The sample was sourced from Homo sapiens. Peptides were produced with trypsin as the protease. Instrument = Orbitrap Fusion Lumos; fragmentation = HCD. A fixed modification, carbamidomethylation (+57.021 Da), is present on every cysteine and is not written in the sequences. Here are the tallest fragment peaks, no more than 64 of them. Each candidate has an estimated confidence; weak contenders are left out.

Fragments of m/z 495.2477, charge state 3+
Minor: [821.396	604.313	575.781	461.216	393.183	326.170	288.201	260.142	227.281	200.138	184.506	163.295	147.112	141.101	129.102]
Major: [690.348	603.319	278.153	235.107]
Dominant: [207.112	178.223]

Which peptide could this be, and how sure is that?
SFVSK[+114.0429]MSPLDMK 99%

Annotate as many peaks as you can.
  147.112 y1+
  278.153 y2+
  393.183 y3+
  603.319 y5+
  690.348 y6+
  821.396 y7+
  575.781 y9++
  235.107 b2+
  129.102 y1-H2O+
  260.142 y2-H2O+
  207.112 a2+
  326.170 internal-PLD
  461.216 internal-SK[+114.0429]M

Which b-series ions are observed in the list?
b2.